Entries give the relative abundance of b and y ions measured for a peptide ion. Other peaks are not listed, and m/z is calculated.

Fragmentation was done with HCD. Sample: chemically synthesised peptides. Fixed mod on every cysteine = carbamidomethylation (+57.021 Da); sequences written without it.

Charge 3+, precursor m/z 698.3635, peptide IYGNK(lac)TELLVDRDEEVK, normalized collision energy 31
147.1128 30 y1
246.1812 32 y2
277.1547 19 b2
334.1761 6 b3
388.2009 5 y6++
445.7143 1 y7++
448.2191 4 b4
495.2485 4 y8++
504.2664 8 y4
602.3346 2 b10++
608.3326 8 y10++
619.2933 3 y5
648.3351 6 b5
672.8539 9 y11++
723.3777 16 y12++
749.3828 1 b6
775.3945 2 y6
795.4121 1 b13++
823.4358 5 y13++
880.4573 16 y14++
890.4214 4 y7
908.9680 100 y15++
989.4898 9 y8
990.4996 51 y16++
991.5095 12 b8
1102.5739 5 y9
1104.5935 1 b9
1215.6580 8 y10
1344.7006 6 y11
1445.7482 5 y12
1645.8643 1 y13

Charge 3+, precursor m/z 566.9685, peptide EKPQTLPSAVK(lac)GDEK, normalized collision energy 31
147.1128 25 y1
258.1448 38 b2
276.1554 39 y2
292.6556 6 b5++
324.6636 14 y5++
349.1976 4 b6++
355.1976 9 b3
374.1978 13 y6++
391.1823 6 y3
397.7240 2 b7++
409.7163 2 y7++
448.2038 69 y4
453.2324 4 y8++
483.2562 4 b4
501.7588 90 y9++
526.2928 1 b10++
584.3038 37 b5
626.3508 1 b11++
648.3199 98 y5
697.3879 34 b6
712.3750 3 b13++
721.3803 5 y13++
747.3883 48 y6
794.4407 1 b7
818.4254 45 y7
881.4727 5 b8
905.4575 40 y8
952.5098 15 b9
1002.5102 100 y9
1051.5782 11 b10
1115.5942 2 y10
1216.6420 1 y11

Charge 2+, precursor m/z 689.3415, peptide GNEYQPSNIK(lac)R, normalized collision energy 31
172.0717 22 b2
175.1190 21 y1
301.1143 30 b3
375.2350 7 y2
393.7271 5 y6++
464.1776 7 b4
488.3191 2 y3
539.2880 1 y8++
592.2361 3 b5
602.3621 3 y4
786.4468 100 y6
890.3639 1 b8
914.5054 19 y7
1077.5687 11 y8
1206.6113 1 y9

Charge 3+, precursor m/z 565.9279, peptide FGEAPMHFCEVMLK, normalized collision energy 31
147.1128 81 y1
205.0972 95 b2
245.6565 1 y4++
260.1969 54 y2
334.1397 33 b3
391.2374 17 y3
405.1768 13 b4
490.3058 11 y4
532.2568 38 y8++
597.7770 9 y9++
619.3484 4 y5
633.2701 2 b6
646.3034 100 y10++
681.8220 52 y11++
746.3433 6 y12++
770.3290 5 b7
774.8540 77 y13++
779.3790 23 y6
917.3975 7 b8
926.4474 33 y7
1063.5063 15 y8
1194.5469 8 y9
1206.4707 1 b10
1291.5996 20 y10
1362.6367 3 y11

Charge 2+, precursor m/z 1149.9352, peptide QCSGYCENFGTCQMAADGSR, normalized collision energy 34
175.1190 14 y1
289.0965 100 b2
505.2365 4 y5
999.3295 15 b8
1005.8906 6 y18++
1464.4977 3 b12

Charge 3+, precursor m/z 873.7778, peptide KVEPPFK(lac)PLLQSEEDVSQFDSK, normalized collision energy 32
147.1128 94 y1
175.0895 3 y3++
234.1448 42 y2
349.1718 35 y3
357.2133 36 b3
496.2402 100 y4
551.3188 16 b5
592.2593 32 y10++
611.3657 15 b10++
675.3950 10 b11++
698.3872 16 b6
711.3308 66 y6
810.3992 15 y7
861.4150 63 y15++
898.5033 81 b7
905.4671 9 b15++
925.4261 57 y8
1054.4688 20 y9
1108.6401 39 b9
1183.5114 3 y10
1221.7241 4 b10
1270.5433 32 y11
1349.7827 6 b11
1398.6019 5 y12
1565.8574 10 b13

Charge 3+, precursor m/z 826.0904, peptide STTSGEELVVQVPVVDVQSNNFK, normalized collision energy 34
147.1128 17 y1
189.0870 3 b2
294.1812 9 y2
408.2242 7 y3
522.2671 11 y4
563.2308 4 b6
609.2991 26 y5
623.8250 19 y11++
692.2733 9 b7
737.3577 21 y6
805.3574 21 b8
836.4261 26 y7
904.4258 26 b9
951.4531 43 y8
1050.5215 61 y9
1131.5529 5 b11
1149.5898 9 y10
1230.6212 15 b12
1246.6426 100 y11